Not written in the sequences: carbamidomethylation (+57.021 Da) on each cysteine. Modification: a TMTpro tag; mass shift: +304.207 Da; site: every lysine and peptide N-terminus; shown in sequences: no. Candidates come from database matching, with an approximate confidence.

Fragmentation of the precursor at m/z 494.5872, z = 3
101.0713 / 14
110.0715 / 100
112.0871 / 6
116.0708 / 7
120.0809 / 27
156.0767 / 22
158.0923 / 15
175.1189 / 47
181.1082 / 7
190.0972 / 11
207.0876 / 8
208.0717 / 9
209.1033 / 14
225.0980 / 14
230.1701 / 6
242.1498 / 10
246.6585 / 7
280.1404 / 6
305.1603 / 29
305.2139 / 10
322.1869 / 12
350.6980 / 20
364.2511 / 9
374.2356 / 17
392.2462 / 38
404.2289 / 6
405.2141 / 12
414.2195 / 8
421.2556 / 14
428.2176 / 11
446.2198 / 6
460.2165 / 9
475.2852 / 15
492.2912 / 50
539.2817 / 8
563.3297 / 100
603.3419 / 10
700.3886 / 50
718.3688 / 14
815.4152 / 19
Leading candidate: SM(+15.99)QN(+0.98)HAAVFR 0.99
Molecular formula: C57[13C]7H101N17[15N]2O19S | Monoisotopic mass: 1480.7417 Da | Mass error: -1.3 ppm | Share of listed intensity explained: 83% | Backbone bonds with an ion: 9 of 9 | From protein: Succinate dehydrogenase [ubiquinone] flavoprotein subunit, mitochondrial (SDHA, P31040) | Protein's organism: Homo sapiens | Observed mass: 1480.740 Da | Order taken from the database: none
Peak assignments:
  563.3297 y5
  110.0715 imm(H)
  492.2912 y4
  700.3886 y6
  175.1189 y1
  392.2462 b1
  305.1603 y2-NH3
  120.0809 imm(F)
  350.6980 y6^2
  815.4152 y7
  475.2852 b2-CH4SO
  158.0923 y1-NH3
  718.3688 b4-CH4SO
  421.2556 y3
  101.0713 imm(Q)
  209.1033 internal-HA
  322.1869 y2
  603.3419 b3-CH4SO
  305.2139 intact tag
  242.1498 internal-AAV
  364.2511 a1
  460.2165 b5^2
  539.2817 b2
  181.1082 internal-HA-CO
  280.1404 internal-HAA
  112.0871 imm(R-NH3)
  404.2289 y3-NH3

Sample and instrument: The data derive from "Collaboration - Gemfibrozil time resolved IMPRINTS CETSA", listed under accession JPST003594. The biological source of the sample is Homo sapiens. Sample conditions: strain: PC3; fraction: 5. Protease for the digest: trypsin. Instrument: Q Exactive; fragmentation: HCD.